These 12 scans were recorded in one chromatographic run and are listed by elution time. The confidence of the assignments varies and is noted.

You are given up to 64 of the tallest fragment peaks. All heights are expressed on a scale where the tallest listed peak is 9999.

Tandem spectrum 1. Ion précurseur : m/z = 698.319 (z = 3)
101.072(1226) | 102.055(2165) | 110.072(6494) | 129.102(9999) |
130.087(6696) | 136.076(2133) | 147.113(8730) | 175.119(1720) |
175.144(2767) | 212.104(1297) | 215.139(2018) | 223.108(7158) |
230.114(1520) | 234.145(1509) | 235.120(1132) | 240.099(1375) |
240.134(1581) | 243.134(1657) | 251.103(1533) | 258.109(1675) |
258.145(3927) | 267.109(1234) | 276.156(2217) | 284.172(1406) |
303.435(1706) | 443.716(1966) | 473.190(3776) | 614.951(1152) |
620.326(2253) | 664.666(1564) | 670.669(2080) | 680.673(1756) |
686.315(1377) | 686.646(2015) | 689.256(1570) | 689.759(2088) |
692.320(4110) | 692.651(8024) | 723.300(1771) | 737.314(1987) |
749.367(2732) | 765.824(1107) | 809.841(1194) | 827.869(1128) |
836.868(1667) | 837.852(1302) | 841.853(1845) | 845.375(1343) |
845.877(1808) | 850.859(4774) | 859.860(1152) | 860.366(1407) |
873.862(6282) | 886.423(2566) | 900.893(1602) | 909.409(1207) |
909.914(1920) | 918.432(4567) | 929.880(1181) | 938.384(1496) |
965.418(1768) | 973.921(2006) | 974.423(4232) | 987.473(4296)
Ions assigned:
m/z 102.055: immonium E
m/z 110.072: immonium H
m/z 129.102: y1-H2O+
m/z 130.087: y1-NH3+
m/z 136.076: immonium Y
m/z 147.113: y1+
m/z 223.108: internal-SY-CO
m/z 251.103: internal-SY
m/z 258.145: y2-H2O+
m/z 267.109: internal-HE
m/z 276.156: y2+
m/z 443.716: y8++
m/z 620.326: y6+
m/z 692.320: precursor-H2O+++
m/z 692.651: precursor-H2O+++ isotope
m/z 737.314: b12++
m/z 749.367: y7+
m/z 765.824: b13++
m/z 850.859: b15-H2O++
m/z 859.860: b15++
m/z 860.366: b15++ isotope
m/z 886.423: y8+
m/z 900.893: b16-NH3++
m/z 973.921: b17++
m/z 974.423: b17++ isotope
m/z 987.473: y9+
Top candidate: SHRSYSC[Carbamidomethyl]Q[Deamidated]VTHEGSTVEK
Chance of being right: 80%
Neutral mass: 2091.935 Da

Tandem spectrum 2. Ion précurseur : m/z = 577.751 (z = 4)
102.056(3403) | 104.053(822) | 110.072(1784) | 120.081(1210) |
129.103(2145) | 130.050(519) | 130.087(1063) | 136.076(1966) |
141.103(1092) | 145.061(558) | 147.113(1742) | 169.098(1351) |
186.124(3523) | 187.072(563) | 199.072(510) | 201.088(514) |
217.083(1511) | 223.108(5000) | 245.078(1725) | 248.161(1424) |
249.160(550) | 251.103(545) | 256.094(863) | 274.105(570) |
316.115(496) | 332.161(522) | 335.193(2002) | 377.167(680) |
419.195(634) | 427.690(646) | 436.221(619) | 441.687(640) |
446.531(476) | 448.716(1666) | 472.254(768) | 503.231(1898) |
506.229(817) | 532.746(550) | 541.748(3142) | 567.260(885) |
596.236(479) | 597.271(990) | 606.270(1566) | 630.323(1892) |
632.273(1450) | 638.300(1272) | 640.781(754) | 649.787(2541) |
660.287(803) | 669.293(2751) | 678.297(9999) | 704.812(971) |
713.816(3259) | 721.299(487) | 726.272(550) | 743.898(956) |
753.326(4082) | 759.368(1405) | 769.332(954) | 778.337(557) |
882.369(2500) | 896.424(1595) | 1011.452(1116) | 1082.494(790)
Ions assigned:
m/z 102.056: immonium E
m/z 104.053: immonium M
m/z 110.072: immonium H
m/z 129.103: y1-H2O+
m/z 130.087: y1-NH3+
m/z 136.076: immonium Y
m/z 145.061: internal-GS
m/z 147.113: y1+
m/z 187.072: internal-AD
m/z 199.072: internal-SE-H2O
m/z 201.088: internal-EA
m/z 217.083: internal-SE
m/z 223.108: a2+
m/z 245.078: internal-DE
m/z 248.161: y2+
m/z 251.103: b2+
m/z 256.094: internal-GSE-H2O
m/z 274.105: internal-GSE
m/z 316.115: internal-ADE
m/z 335.193: y3+
m/z 377.167: b6++
m/z 419.195: b3-NH3+
m/z 436.221: b3+
m/z 441.687: b7++
m/z 448.716: y8++
m/z 472.254: y4+
m/z 503.231: internal-K[Carbamidomethyl]MAD
m/z 506.229: y9++
m/z 532.746: y10-H2O++
m/z 541.748: y10++
m/z 567.260: b4+
m/z 606.270: y11++
m/z 630.323: y6+
m/z 638.300: b5+
m/z 640.781: y12-H2O++
m/z 649.787: y12++
m/z 669.293: y13-H2O++
m/z 678.297: y13++
m/z 704.812: y14-H2O++
m/z 713.816: y14++
m/z 721.299: b20+++
m/z 753.326: b6+
m/z 759.368: y7+
m/z 769.332: y15-H2O++
m/z 778.337: y15++
m/z 882.369: b7+
m/z 896.424: y8+
m/z 1011.452: y9+
m/z 1082.494: y10+
Top candidate: SYK[Carbamidomethyl]MADEAGSEADHEGTHSTK
Chance of being right: 70%
Lower-ranked matches: [Carbamidomethyl]-SYKMADEAGSEADHEGTHSTK, probability 5%
Positional isomers that this scan does not fully resolve.
Neutral mass: 2306.975 Da

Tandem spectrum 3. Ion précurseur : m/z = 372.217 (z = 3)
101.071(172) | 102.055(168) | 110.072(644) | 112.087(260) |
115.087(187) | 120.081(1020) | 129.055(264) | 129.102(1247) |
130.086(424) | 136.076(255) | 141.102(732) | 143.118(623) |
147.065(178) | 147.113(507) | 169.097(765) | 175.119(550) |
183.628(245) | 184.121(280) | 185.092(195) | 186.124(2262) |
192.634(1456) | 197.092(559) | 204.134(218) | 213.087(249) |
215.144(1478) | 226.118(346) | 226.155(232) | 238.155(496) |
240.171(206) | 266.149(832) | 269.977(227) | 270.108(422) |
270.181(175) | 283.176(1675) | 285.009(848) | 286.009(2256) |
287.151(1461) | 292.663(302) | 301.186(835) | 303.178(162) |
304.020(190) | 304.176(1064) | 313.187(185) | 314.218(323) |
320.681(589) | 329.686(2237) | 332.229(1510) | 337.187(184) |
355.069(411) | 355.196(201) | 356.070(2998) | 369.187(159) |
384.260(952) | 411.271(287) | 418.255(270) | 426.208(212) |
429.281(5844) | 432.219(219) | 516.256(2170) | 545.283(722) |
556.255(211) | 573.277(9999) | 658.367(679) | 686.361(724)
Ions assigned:
m/z 112.087: immonium R-NH3
m/z 120.081: immonium F
m/z 129.102: y1-H2O+
m/z 130.086: y1-NH3+
m/z 147.113: y1+
m/z 185.092: internal-PD-CO
m/z 213.087: internal-PD
m/z 215.144: y3++
m/z 270.108: internal-PDG
m/z 283.176: internal-PK[Carbamidomethyl]
m/z 287.151: b2-NH3+
m/z 304.176: b2+
m/z 314.218: y2-H2O+
m/z 332.229: y2+
m/z 369.187: internal-RPD
m/z 411.271: y3-H2O+
m/z 426.208: internal-RPDG
m/z 429.281: y3+
m/z 516.256: b4+
m/z 545.283: a5+
m/z 556.255: b5-NH3+
m/z 573.277: b5+
m/z 658.367: a6+
m/z 686.361: b6+
Top candidate: FRPDGLPK[Carbamidomethyl]K
Chance of being right: 75%
Neutral mass: 1113.629 Da

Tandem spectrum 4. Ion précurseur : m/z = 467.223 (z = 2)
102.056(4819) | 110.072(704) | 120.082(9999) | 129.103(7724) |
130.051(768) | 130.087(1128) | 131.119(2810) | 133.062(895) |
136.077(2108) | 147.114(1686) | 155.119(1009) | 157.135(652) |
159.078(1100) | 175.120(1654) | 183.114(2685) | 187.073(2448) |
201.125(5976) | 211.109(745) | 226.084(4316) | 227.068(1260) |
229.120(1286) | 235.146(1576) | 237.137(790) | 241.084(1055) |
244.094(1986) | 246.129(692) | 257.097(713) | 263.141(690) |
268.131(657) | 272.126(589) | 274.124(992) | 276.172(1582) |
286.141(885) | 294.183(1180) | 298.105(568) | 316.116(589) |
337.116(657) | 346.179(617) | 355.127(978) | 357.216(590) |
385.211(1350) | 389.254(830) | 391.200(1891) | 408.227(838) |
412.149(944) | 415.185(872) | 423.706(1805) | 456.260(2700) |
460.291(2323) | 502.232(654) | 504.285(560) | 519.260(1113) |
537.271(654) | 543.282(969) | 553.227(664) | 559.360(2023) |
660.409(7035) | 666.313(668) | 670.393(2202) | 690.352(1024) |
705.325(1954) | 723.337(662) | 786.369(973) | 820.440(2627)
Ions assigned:
m/z 102.056: immonium E
m/z 120.082: immonium F
m/z 129.103: y1-H2O+
m/z 130.087: y1-NH3+
m/z 147.114: y1+
m/z 183.114: a2+
m/z 211.109: b2+
m/z 268.131: b3+
m/z 276.172: y2-H2O+
m/z 294.183: y2+
m/z 298.105: internal-GEE-H2O
m/z 316.116: internal-GEE
m/z 391.200: y3-NH3+
m/z 408.227: y3+
m/z 519.260: y4-H2O+
m/z 537.271: y4+
m/z 666.313: y5+
m/z 705.325: y6-H2O+
m/z 723.337: y6+
Top candidate: D[Dehydrated]LGEENFK
Chance of being right: 45%
Lower-ranked matches: DLGEE[Dehydrated]NFK, probability 25%; DLGE[Dehydrated]ENFK, probability 15%
Positional isomers that this scan does not fully resolve.
Neutral mass: 932.431 Da

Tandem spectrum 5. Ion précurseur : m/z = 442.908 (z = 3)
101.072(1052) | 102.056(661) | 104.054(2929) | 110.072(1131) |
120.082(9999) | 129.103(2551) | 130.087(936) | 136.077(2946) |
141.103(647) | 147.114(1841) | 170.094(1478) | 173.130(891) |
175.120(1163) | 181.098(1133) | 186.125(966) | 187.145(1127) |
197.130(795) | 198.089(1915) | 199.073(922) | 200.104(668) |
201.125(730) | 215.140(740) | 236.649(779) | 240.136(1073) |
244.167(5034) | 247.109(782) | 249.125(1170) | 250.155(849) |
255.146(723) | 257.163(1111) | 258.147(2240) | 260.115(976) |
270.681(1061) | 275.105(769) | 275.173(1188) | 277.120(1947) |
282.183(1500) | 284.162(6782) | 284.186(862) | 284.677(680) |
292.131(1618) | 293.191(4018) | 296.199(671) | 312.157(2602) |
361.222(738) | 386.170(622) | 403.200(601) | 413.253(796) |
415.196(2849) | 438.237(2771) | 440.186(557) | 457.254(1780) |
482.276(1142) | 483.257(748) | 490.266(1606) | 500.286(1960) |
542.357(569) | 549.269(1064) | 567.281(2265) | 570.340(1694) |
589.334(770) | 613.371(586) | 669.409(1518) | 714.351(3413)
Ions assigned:
m/z 101.072: immonium Q
m/z 102.056: immonium E
m/z 120.082: immonium F
m/z 129.103: y1-H2O+
m/z 130.087: y1-NH3+
m/z 136.077: immonium Y
m/z 141.103: b2-H2O++
m/z 147.114: y1+
m/z 257.163: y2-H2O+
m/z 258.147: y2-NH3+
m/z 275.173: y2+
m/z 282.183: b2-NH3+
m/z 413.253: b3+
m/z 438.237: y3+
m/z 440.186: internal-FEY
m/z 482.276: b4-H2O+
m/z 483.257: b4-NH3+
m/z 500.286: b4+
m/z 549.269: y4-H2O+
m/z 567.281: y4+
m/z 613.371: b5+
m/z 714.351: y5+
Top candidate: LK[Carbamidomethyl]NSLFEYQK
Chance of being right: 50%
Lower-ranked matches: [Carbamidomethyl]-LKNSLFEYQK, probability 25%
Positional isomers that this scan does not fully resolve.
Neutral mass: 1325.702 Da

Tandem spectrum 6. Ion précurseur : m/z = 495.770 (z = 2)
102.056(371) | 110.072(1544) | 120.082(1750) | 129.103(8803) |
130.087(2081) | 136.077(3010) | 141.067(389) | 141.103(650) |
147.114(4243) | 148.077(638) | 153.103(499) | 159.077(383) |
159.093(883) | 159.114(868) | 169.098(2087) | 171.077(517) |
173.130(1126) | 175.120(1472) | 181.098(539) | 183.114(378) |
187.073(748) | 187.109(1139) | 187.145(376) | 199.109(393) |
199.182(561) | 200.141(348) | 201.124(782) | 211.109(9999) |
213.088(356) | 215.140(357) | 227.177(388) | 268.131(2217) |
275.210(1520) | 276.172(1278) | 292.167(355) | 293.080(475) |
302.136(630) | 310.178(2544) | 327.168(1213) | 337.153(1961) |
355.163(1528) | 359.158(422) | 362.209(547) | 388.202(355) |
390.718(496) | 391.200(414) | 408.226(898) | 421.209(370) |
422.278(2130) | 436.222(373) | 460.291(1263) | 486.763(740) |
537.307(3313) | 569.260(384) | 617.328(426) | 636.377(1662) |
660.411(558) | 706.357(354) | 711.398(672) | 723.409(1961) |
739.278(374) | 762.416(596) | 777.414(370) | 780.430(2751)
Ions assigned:
m/z 120.082: immonium F
m/z 129.103: y1-H2O+
m/z 130.087: y1-NH3+
m/z 147.114: y1+
m/z 159.114: internal-SV-CO
m/z 169.098: internal-SV-H2O
m/z 183.114: a2+
m/z 187.109: internal-SV
m/z 211.109: b2+
m/z 268.131: b3+
m/z 275.210: y2+
m/z 276.172: internal-FK
m/z 302.136: internal-SVD
m/z 310.178: y5-NH3++
m/z 327.168: a4+
m/z 337.153: b4-H2O+
m/z 355.163: b4+
m/z 359.158: internal-GSVD
m/z 362.209: y6++
m/z 390.718: y7++
m/z 391.200: internal-DFK
m/z 422.278: y3+
m/z 436.222: b5-H2O+
m/z 486.763: precursor-H2O++
m/z 537.307: y4+
m/z 569.260: b6+
m/z 636.377: y5+
m/z 723.409: y6+
m/z 762.416: y7-H2O+
m/z 780.430: y7+
Top candidate: LD[Dehydrated]GSVDFKK
Chance of being right: 85%
Modifications: dehydration on D2 | Neutral mass: 989.525 Da

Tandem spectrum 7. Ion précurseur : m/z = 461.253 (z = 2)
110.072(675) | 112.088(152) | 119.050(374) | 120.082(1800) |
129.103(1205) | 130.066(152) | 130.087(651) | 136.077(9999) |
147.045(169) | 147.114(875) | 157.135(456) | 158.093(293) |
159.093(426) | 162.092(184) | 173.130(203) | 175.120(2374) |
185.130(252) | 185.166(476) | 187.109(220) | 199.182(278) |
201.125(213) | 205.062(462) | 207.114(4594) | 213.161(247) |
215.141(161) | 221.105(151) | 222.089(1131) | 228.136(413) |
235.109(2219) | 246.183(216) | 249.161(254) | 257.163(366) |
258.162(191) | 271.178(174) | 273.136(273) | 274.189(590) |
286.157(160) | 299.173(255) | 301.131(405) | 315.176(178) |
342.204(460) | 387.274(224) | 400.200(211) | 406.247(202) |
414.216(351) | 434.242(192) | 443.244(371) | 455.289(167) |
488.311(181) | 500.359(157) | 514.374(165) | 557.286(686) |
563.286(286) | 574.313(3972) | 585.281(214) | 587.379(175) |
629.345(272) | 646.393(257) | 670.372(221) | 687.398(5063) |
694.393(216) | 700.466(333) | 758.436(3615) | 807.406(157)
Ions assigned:
m/z 112.088: immonium R-NH3
m/z 136.077: immonium Y
m/z 157.135: internal-AL-CO
m/z 158.093: y1-NH3+
m/z 159.093: immonium W
m/z 175.120: y1+
m/z 185.130: internal-AL
m/z 207.114: a2+
m/z 228.136: internal-LN
m/z 235.109: b2+
m/z 258.162: internal-VW-CO
m/z 286.157: internal-VW
m/z 299.173: internal-ALN
m/z 400.200: internal-NVW
m/z 443.244: y3-NH3+
m/z 557.286: y4-NH3+
m/z 574.313: y4+
m/z 670.372: y5-NH3+
m/z 687.398: y5+
m/z 758.436: y6+
Top candidate: YALNVWR
Chance of being right: 60%
Neutral mass: 920.491 Da

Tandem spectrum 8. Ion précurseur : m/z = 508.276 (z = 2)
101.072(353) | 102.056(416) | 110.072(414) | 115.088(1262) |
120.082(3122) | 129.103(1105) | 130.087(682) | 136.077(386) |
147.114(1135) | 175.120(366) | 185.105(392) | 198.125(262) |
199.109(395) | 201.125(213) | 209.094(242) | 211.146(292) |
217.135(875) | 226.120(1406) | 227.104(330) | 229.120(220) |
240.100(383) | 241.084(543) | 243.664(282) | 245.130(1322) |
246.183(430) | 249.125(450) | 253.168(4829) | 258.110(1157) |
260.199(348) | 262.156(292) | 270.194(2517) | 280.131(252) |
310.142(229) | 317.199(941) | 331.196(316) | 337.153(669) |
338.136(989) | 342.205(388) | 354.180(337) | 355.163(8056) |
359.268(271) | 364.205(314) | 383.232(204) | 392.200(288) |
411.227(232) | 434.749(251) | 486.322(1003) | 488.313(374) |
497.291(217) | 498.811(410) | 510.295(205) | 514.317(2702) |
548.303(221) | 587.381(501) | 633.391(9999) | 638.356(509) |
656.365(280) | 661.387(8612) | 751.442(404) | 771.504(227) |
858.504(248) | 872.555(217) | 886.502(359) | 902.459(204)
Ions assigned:
m/z 101.072: immonium Q
m/z 120.082: immonium F
m/z 198.125: internal-PQ-CO
m/z 217.135: internal-PF-CO
m/z 226.120: internal-PQ
m/z 240.100: y2-H2O+
m/z 241.084: y2-NH3+
m/z 245.130: internal-PF
m/z 253.168: b2-NH3+
m/z 258.110: y2+
m/z 270.194: b2+
m/z 331.196: b5++
m/z 337.153: y3-H2O+
m/z 338.136: y3-NH3+
m/z 355.163: y3+
m/z 392.200: internal-PFF
m/z 434.749: b7-H2O++
m/z 486.322: a4+
m/z 497.291: b4-NH3+
m/z 514.317: b4+
m/z 548.303: internal-RPFF
m/z 633.391: a5+
m/z 661.387: b5+
m/z 858.504: a7+
m/z 886.502: b7+
m/z 902.459: y7+
Top candidate: IRPFFPQQ[Ammonia-loss]
Chance of being right: 70%
Neutral mass: 1014.537 Da

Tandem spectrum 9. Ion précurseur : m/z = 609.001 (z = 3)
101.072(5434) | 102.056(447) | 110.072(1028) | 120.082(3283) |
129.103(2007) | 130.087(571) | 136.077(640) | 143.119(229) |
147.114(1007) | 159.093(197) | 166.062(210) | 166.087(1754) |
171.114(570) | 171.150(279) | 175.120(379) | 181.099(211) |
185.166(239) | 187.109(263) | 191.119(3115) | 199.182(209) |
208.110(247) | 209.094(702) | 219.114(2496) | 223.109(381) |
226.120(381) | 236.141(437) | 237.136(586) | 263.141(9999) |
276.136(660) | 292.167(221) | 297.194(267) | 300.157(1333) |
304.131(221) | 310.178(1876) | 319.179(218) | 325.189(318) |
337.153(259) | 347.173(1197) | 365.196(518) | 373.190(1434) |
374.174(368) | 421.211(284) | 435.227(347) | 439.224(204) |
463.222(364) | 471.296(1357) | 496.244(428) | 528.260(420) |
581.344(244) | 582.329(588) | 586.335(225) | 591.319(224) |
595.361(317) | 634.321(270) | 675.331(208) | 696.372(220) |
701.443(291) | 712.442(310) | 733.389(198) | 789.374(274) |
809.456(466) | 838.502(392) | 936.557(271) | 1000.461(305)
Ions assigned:
m/z 101.072: immonium Q
m/z 102.056: immonium E
m/z 110.072: immonium H
m/z 120.082: immonium F
m/z 129.103: y1-H2O+
m/z 130.087: y1-NH3+
m/z 136.077: immonium Y
m/z 147.114: y1+
m/z 226.120: internal-PGA
m/z 237.136: b2+
m/z 325.189: internal-PGAV
m/z 365.196: b3+
m/z 439.224: internal-N[Ammonia-loss]VEL
m/z 471.296: y5+
m/z 528.260: b4+
m/z 582.329: y6-NH3+
m/z 675.331: b5+
m/z 712.442: y7+
m/z 936.557: y9-H2O+
m/z 1000.461: b8+
Top candidate: VHQYFN[Ammonia-loss]VELIQPGAVK
Chance of being right: 50%
Neutral mass: 1823.981 Da

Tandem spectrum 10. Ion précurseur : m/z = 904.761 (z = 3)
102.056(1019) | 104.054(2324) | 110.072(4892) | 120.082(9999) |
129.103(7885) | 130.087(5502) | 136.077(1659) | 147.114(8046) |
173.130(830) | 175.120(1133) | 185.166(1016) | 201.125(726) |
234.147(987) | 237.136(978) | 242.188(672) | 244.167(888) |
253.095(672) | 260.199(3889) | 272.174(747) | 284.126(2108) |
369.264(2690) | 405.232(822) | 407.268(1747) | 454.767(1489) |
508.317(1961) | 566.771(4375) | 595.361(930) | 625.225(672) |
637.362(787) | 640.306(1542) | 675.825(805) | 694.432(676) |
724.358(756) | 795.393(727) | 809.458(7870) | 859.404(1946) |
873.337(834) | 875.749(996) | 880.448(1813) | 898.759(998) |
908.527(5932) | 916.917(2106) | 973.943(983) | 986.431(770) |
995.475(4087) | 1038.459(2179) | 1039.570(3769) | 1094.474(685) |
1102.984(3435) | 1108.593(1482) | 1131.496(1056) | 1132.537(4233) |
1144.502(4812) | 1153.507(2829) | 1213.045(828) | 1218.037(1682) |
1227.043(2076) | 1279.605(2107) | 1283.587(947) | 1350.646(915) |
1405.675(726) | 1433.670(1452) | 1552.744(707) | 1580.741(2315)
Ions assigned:
m/z 102.056: immonium E
m/z 104.054: immonium M
m/z 110.072: immonium H
m/z 120.082: immonium F
m/z 129.103: y1-H2O+
m/z 130.087: y1-NH3+
m/z 147.114: y1+
m/z 185.166: a2+
m/z 242.188: y2-H2O+
m/z 253.095: internal-HD
m/z 260.199: y2+
m/z 369.264: b3+
m/z 405.232: b7++
m/z 407.268: y3+
m/z 454.767: b8++
m/z 508.317: y4+
m/z 566.771: y9++
m/z 595.361: b5+
m/z 637.362: y5+
m/z 640.306: y10++
m/z 675.825: y11++
m/z 694.432: b6+
m/z 809.458: b7+
m/z 859.404: b14++
m/z 880.448: y7+
m/z 898.759: precursor-H2O+++
m/z 908.527: b8+
m/z 916.917: b15++
m/z 973.943: b16++
m/z 995.475: y8+
m/z 1038.459: b17++
m/z 1039.570: b9+
m/z 1094.474: b18-NH3++
m/z 1102.984: b18++
m/z 1132.537: y9+
m/z 1144.502: b19-H2O++
m/z 1153.507: b19++
m/z 1218.037: b20-H2O++
m/z 1227.043: b20++
m/z 1279.605: y10+
m/z 1283.587: b21++
m/z 1350.646: y11+
m/z 1405.675: a12+
m/z 1433.670: b12+
m/z 1552.744: a13+
m/z 1580.741: b13+
Top candidate: LVRPEVDVMC[Cysteinyl]TAFHDNEETFLK
Chance of being right: 90%
Modifications: cysteinylation on C10 | Neutral mass: 2711.261 Da

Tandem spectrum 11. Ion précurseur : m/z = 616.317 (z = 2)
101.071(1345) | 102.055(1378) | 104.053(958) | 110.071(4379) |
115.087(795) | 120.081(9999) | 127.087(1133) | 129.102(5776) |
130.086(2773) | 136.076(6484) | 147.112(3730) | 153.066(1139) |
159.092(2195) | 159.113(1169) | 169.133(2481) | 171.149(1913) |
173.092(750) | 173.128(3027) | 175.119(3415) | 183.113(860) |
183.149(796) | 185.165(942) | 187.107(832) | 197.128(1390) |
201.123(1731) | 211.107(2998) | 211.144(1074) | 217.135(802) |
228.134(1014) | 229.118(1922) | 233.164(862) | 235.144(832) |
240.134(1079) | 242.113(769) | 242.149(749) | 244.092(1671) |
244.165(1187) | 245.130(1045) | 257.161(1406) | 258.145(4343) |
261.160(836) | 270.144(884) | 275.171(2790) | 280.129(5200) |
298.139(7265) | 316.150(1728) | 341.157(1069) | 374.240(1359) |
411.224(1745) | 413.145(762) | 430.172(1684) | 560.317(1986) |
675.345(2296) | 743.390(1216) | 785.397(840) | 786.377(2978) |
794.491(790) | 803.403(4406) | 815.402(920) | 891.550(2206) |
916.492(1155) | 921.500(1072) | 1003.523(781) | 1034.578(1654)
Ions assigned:
m/z 101.071: immonium Q
m/z 129.102: y1-H2O+
m/z 130.086: y1-NH3+
m/z 147.112: y1+
m/z 159.092: immonium W
m/z 201.123: a2+
m/z 211.107: b2-H2O+
m/z 229.118: b2+
m/z 257.161: y2-H2O+
m/z 258.145: y2-NH3+
m/z 275.171: y2+
m/z 298.139: b3-H2O+
m/z 316.150: b3+
m/z 374.240: y3+
m/z 411.224: b4-H2O+
m/z 430.172: internal-QDW
m/z 560.317: y4+
m/z 675.345: y5+
m/z 785.397: y6-H2O+
m/z 786.377: y6-NH3+
m/z 803.403: y6+
m/z 916.492: y7+
m/z 1003.523: y8+
Top candidate: [Formyl]-VTSIQDWVQK
Chance of being right: 90%
Modifications: formylation on the N-terminus | Neutral mass: 1230.619 Da

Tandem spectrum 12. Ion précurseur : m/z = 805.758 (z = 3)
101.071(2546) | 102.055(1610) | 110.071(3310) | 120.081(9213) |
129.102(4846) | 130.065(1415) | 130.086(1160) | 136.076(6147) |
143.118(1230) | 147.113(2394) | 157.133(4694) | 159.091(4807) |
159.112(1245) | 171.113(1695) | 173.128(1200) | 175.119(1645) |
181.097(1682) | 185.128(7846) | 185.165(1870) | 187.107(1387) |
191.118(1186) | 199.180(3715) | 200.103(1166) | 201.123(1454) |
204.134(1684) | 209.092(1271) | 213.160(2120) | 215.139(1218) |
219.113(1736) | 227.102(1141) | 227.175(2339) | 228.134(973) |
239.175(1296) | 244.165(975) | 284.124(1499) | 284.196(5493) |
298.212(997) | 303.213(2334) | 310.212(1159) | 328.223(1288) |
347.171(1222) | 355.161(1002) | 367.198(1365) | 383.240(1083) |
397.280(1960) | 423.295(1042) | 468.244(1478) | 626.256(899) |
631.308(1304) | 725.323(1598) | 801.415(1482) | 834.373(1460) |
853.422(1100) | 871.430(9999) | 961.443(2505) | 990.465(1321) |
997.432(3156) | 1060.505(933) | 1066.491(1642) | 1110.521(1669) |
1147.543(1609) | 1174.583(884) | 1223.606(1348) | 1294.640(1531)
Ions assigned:
m/z 101.071: immonium Q
m/z 102.055: immonium E
m/z 129.102: y1-H2O+
m/z 130.086: y1-NH3+
m/z 136.076: immonium Y
m/z 147.113: y1+
m/z 187.107: y2-NH3+
m/z 199.180: a2+
m/z 204.134: y2+
m/z 227.175: b2+
m/z 310.212: b3-H2O+
m/z 328.223: b3+
m/z 367.198: y3+
m/z 423.295: b4-H2O+
m/z 468.244: y4+
m/z 631.308: y5+
m/z 801.415: y7+
m/z 961.443: y8+
m/z 1060.505: y9+
m/z 1147.543: y10+
Top candidate: IITILEEEVQVSVC[Carbamidomethyl]GLYTYGK isolated at M+1
Chance of being right: 90%
Modifications: carbamidomethylation on C14 | Neutral mass: 2414.252 Da (M+1 peak)

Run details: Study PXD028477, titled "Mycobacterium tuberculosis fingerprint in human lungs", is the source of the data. Organisms in this study: Homo sapiens and Mycobacterium tuberculosis H37Rv. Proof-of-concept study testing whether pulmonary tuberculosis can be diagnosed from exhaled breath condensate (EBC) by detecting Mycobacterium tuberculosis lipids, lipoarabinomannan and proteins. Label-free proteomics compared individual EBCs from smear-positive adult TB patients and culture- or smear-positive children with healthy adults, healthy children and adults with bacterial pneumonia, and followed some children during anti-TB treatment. Enzyme: trypsin. The mass spectrometer was Q Exactive HF-X.